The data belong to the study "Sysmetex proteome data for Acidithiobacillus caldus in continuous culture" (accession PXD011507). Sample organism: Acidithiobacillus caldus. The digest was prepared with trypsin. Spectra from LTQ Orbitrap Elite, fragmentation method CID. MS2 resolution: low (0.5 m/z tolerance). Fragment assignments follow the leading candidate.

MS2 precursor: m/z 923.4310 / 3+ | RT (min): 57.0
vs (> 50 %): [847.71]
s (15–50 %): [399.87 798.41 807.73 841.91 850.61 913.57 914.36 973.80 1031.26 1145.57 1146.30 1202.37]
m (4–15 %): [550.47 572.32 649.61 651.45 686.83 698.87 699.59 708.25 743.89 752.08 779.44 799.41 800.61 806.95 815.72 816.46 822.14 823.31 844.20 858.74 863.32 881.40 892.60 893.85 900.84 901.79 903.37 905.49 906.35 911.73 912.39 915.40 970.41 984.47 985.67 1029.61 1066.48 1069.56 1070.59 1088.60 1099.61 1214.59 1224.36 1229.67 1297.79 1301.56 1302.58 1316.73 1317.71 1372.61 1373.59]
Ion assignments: 572.32 (y_4) | 798.41 (y_6) | 399.87 (y_6 2+) | 913.57 (y_7) | 984.47 (y_8) | 550.47 (y_9 2+) | 1214.59 (y_10) | 1301.56 (y_11) | 651.45 (y_11 2+) | 1372.61 (y_12) | 686.83 (y_12 2+) | 822.14 (y_15 2+) | 850.61 (y_16 2+) | 973.80 (y_18 2+) | 1031.26 (y_19 2+) | 1088.60 (y_20 2+) | 1145.57 (y_21 2+) | 1202.37 (y_22 2+) | 847.71 (y_23 3+) | 708.25 (b_6) | 823.31 (b_7) | 970.41 (b_8) | 1069.56 (b_9) | 698.87 (b_13 2+) | 816.46 (b_23 3+) | 1297.79 (b_24 2+) | 799.41 (y_6 iso1) | 1070.59 (b_9 iso1) | 1302.58 (y_11 iso1) | 1373.59 (y_12 iso1)
Leading candidate: VEHLNDDFVGGNVASDDADPEHLFR
P(correct): 99%
PTMs: none
Chemical formula: C119H174N34O43
Intensity explained: 60%
Bond coverage: 19 of 24
Precursor neutral mass: 2767.271 Da
Stretches of unproven order: V1-E2, G11-V13, P20-E21, H22-L23